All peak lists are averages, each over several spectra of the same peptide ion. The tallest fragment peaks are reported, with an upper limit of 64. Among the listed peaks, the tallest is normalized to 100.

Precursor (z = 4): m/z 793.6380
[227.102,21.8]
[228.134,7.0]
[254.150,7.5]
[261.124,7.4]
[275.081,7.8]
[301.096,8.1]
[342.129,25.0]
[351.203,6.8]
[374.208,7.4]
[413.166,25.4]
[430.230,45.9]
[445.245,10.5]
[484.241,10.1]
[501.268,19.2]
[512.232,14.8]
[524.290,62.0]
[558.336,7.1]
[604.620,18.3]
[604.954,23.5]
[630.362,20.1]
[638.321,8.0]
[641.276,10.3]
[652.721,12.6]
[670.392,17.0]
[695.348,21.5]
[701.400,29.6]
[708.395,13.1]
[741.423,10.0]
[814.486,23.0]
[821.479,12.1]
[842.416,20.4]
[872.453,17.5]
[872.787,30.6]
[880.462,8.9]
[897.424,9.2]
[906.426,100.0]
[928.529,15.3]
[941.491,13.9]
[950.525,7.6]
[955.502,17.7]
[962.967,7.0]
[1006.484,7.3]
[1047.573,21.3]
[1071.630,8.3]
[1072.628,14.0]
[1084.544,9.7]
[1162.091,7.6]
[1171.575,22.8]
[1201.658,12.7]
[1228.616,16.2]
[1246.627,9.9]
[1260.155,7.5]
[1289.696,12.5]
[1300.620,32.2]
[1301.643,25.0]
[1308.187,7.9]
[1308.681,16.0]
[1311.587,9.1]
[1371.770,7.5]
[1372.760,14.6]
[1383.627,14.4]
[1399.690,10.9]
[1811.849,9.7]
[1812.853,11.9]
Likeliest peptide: AGKPYLALN[Deamidated]C[Carbamidomethyl]ASIPEDAVESELFGHAPEGK [high]
Mods: deamidation on N9 and carbamidomethylation on C10; Formula: C140H215N35O47S; Share of listed intensity explained: 60%; Cleavages seen: 16 of 29; Protein match: HTH-type transcriptional regulatory protein TyrR (tyrR, P07604); Location: 254-283
Interpreted peaks:
* 430.230 = y4
* 501.268 = y5 +A
* 638.321 = y6 +H
* 695.348 = y7 +G
* 842.416 = y8 +F
* 955.502 = y9 +L
* 1084.544 = y10 +E
* 1171.575 = y11 +S
* 1300.620 = y12 +E
* 1399.690 = y13 +V
* 1811.849 = y17
* 906.426 = y17^2+
* 604.620 = y17^3+
* 962.967 = y18^2+ +I
* 1006.484 = y19^2+ +S
* 630.362 = b6
* 701.400 = b7 +A
* 351.203 = b7^2+
* 814.486 = b8 +L
* 484.241 = y5-NH3
* 897.424 = y17-H2O^2+
* 227.102 = internal PE
* 261.124 = internal PY
* 342.129 = internal PED
* 374.208 = internal PYL
* 413.166 = internal PEDA
* 445.245 = internal PYLA
* 512.232 = internal PEDAV
* 558.336 = internal PYLAL
* 641.276 = internal PEDAVE
* 604.954 = y17^3+ isotope
* 1301.643 = y12 isotope
* 1812.853 = y17 isotope

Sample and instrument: Organism of origin: Escherichia coli. Fragmented by HCD.